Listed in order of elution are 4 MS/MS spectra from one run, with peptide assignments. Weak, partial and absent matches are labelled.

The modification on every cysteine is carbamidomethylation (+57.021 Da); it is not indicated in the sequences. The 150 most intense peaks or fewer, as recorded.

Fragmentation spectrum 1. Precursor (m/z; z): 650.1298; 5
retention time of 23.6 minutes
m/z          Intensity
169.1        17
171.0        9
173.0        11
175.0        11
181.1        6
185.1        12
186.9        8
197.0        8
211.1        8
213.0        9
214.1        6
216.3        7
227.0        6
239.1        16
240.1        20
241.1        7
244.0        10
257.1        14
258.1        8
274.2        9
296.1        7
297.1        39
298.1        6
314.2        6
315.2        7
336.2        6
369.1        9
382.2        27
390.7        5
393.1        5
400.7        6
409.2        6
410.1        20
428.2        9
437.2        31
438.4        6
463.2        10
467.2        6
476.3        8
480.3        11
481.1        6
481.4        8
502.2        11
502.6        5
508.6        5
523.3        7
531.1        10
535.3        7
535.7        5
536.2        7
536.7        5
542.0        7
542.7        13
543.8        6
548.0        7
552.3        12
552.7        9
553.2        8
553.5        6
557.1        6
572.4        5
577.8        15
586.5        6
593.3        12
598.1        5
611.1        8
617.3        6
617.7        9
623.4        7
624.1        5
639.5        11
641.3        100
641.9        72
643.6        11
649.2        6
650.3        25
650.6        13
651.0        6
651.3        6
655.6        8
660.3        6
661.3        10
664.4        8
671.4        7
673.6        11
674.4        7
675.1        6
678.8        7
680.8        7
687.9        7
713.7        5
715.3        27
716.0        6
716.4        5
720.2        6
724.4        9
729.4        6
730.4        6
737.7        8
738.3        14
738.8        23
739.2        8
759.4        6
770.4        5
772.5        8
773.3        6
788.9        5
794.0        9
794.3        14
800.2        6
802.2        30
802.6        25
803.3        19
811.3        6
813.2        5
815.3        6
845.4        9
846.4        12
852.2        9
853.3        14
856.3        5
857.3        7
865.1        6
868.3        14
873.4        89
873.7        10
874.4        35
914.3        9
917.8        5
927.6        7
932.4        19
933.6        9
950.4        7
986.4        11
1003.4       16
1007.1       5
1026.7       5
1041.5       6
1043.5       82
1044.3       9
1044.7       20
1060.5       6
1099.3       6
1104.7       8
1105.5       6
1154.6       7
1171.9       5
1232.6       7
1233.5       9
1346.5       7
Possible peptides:
1. KSKVEDKPFEETGVEPVLETASSSAHSTQK as its M+1 isotope	99%
Modifications: none | Molecular formula: C139H225N37O52 | Species: Homo sapiens
Marked peaks: 216.3 -> b2, 257.1 -> y2-H2O, 463.2 -> y4, 572.4 -> b5, 671.4 -> y6, 738.3 -> b13(2+), 845.4 -> y8, 932.4 -> y9, 933.6 -> y9 M+1, 986.4 -> y10-NH3, 1003.4 -> y10, 1104.7 -> y11, 1105.5 -> y11 M+1, 1233.5 -> y12

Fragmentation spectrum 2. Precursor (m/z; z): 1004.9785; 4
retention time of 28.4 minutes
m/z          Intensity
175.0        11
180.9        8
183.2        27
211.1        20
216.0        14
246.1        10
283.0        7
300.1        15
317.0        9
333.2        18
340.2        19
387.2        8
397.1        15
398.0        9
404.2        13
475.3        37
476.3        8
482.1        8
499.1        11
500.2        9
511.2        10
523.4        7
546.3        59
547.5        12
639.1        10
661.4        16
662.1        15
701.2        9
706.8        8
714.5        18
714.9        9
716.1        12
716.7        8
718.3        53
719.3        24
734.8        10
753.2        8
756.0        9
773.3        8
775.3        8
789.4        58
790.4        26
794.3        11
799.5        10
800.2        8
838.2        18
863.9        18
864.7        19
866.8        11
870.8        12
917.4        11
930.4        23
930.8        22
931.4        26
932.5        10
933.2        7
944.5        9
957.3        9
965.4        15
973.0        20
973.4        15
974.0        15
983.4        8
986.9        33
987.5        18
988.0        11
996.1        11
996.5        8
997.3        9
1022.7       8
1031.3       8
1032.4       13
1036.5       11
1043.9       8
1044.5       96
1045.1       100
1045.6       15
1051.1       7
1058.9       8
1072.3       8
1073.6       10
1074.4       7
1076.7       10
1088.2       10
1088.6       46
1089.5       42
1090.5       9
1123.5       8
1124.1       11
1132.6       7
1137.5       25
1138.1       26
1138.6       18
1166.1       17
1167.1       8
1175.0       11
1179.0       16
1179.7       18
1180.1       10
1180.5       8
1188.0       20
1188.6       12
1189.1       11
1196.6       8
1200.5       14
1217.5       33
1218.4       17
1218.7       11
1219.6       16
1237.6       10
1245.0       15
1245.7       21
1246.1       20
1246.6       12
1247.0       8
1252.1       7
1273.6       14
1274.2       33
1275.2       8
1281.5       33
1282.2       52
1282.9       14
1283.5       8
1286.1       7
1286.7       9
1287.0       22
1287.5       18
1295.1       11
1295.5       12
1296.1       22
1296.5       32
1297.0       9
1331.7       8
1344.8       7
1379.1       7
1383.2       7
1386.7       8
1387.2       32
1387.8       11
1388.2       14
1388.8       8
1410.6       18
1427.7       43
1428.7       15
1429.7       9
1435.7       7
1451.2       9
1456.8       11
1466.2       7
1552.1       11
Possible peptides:
1. FREIQQ[Deamidated]ELSSGRNEGQLNGETNTPIEGNQAGDAAASAR	20%
2. FREIQ[Deamidated]QELSSGRNEGQLNGETNTPIEGNQAGDAAASAR	20%
3. FREIQQELSSGRNEGQLN[Deamidated]GETNTPIEGNQAGDAAASAR	20%
4. FREIQQELSSGRN[Deamidated]EGQLNGETNTPIEGNQAGDAAASAR	15%
The peaks do not settle the modification site.
Marked peaks (top candidate): 246.1 -> y2, 333.2 -> y3, 387.2 -> y4-NH3, 404.2 -> y4, 475.3 -> y5, 476.3 -> y5 M+1, 523.4 -> b8(2+), 546.3 -> y6 or b4, 661.4 -> y7, 714.5 -> y15(2+), 718.3 -> y8, 719.3 -> y8 M+1, 789.4 -> y9, 790.4 -> y9 M+1, 917.4 -> y10, 965.4 -> y20(2+), 987.5 -> b17(2+), 1022.7 -> y21(2+), 1044.5 -> b18(2+), 1088.6 -> y12, 1132.6 -> b9, 1137.5 -> b20(2+), 1188.0 -> b21(2+), 1200.5 -> y13-NH3, 1217.5 -> y13, 1218.4 -> y13 M+1, 1219.6 -> b10, 1245.0 -> b22(2+), 1281.5 -> b37(3+), 1410.6 -> y15-NH3, 1427.7 -> y15, 1428.7 -> y15 M+1

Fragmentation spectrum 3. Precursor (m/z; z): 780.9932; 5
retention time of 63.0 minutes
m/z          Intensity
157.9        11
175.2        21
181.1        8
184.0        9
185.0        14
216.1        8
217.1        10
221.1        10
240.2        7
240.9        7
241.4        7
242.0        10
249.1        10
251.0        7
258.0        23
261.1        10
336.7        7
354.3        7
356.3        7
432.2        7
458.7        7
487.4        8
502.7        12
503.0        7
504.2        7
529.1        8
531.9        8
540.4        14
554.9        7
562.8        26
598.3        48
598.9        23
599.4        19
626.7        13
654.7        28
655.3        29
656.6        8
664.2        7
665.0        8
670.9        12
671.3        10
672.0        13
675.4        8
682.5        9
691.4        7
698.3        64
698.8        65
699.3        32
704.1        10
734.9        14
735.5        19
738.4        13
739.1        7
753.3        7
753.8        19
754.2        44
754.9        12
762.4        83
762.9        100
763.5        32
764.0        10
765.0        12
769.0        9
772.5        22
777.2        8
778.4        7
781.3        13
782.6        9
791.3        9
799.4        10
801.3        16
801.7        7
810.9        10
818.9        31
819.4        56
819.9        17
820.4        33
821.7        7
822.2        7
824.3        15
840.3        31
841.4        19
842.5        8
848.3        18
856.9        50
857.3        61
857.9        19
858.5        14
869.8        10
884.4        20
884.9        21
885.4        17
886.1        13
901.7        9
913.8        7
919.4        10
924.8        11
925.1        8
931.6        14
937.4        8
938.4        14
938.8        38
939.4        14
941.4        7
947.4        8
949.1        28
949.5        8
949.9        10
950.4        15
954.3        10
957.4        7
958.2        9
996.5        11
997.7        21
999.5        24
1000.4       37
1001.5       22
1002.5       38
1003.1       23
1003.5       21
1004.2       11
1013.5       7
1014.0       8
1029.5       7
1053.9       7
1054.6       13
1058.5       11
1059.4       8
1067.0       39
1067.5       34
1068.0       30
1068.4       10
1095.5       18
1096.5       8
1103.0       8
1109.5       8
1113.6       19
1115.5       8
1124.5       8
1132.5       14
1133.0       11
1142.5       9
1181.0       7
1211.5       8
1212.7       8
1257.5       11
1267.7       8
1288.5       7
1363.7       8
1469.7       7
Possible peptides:
1. KLTLDINERQEQEDYQEMLQSLAQRPAPANTNR as its M+1 isotope	98%
Modifications: none | Molecular formula: C163H267N51O58S | Species: Homo sapiens
Marked peaks: 175.2 -> y1, 336.7 -> y6(2+), 598.3 -> y11(2+), 655.3 -> y6-NH3 or y12(2+), 670.9 -> b11(2+), 698.3 -> y13(2+), 734.9 -> b12(2+), 818.9 -> y15(2+), 840.3 -> y8, 841.4 -> y8 M+1, 857.3 -> b14(2+), 884.9 -> y16(2+), 938.8 -> b15(2+), 949.1 -> y17(2+), 996.5 -> y9, 1002.5 -> b16(2+), 1067.0 -> b17(2+), 1124.5 -> y10, 1132.5 -> b18(2+), 1211.5 -> b10

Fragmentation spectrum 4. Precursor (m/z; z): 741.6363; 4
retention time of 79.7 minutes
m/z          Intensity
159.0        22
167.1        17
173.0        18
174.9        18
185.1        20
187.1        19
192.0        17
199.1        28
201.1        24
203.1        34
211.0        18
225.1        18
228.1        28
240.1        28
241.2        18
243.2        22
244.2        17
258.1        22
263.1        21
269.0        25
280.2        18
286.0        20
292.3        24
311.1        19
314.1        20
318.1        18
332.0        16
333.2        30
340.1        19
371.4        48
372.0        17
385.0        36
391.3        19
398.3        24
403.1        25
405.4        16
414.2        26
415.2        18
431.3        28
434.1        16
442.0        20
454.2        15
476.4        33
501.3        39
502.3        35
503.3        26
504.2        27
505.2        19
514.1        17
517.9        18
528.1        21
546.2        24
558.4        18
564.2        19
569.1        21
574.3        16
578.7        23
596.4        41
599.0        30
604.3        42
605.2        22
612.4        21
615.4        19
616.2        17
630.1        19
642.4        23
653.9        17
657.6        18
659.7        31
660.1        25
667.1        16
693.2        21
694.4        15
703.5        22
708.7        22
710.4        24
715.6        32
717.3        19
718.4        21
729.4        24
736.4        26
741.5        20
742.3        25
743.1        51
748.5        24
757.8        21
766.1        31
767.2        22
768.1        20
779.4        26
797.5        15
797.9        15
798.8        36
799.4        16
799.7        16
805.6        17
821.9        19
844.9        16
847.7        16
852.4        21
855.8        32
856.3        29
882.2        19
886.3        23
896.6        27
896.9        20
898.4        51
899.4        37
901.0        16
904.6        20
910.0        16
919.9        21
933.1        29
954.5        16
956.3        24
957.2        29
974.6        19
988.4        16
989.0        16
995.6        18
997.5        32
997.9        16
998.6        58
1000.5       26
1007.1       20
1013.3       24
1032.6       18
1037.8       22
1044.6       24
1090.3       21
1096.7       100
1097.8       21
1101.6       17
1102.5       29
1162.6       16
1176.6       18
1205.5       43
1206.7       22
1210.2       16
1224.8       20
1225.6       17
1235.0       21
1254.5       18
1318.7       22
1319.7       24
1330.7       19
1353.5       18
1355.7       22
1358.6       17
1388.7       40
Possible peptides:
1. ATLAEKFPDATDSEVYKVVGNLLYYR as its M+1 isotope	50%
Marked peaks: 173.0 -> b2, 286.0 -> b3, 501.3 -> y3, 596.4 -> y4-H2O or b6-H2O, 898.4 -> y7, 899.4 -> y7 M+1, 995.6 -> y17(2+), 997.5 -> y8, 1044.6 -> b10, 1096.7 -> y9, 1097.8 -> y9 M+1, 1101.6 -> y19(2+), 1224.8 -> y10, 1225.6 -> y10 M+1

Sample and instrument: The sample comes from Homo sapiens. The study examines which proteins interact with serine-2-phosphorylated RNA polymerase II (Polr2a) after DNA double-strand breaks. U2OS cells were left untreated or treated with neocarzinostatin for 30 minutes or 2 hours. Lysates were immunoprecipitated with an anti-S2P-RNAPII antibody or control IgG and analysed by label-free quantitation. Sample conditions: strain: U2OS; material: cell lysate immunoprecipitate; treatment: neocarzinostatin; time: 30 min; antibody: S2P-RNAPII; extract: immunoprecipitation, on-bead digestion. Proteins were proteolysed with trypsin. Instrument used: Orbitrap Fusion Lumos. Fragmentation used: HCD. Fragments were measured at unit resolution, so match them within 0.5 m/z.